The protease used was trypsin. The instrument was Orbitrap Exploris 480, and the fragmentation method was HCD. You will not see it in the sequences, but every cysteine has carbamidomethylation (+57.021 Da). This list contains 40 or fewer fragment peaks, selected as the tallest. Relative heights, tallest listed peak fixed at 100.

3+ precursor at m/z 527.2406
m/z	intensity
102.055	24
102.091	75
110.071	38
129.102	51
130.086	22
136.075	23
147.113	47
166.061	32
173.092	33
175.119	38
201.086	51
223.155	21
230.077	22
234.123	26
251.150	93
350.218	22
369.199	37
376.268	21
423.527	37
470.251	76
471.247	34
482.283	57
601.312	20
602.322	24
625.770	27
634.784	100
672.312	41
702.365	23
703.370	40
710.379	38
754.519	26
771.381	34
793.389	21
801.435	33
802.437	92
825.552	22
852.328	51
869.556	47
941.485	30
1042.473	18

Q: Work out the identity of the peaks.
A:
175.119,y1 +R
369.199,y3 +GH
482.283,y4 +L
710.379,y6 +PM
625.770,y10 2+
852.328,b7-H2O
102.055,a1
110.071,imm. H

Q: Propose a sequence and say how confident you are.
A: ESLCEHNPMLGHR
Conf.: 0.99
Next best: n/a

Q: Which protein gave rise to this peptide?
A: Pyruvate, phosphate dikinase (BT_0644, Q8AA21, Bacteroides thetaiotaomicron), residues 687 to 699 (shared; other genes: 22).

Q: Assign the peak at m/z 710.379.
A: At m/z 710.379 the ion is y6, which denotes the last 6 residues (PMLGHR), charge 1+.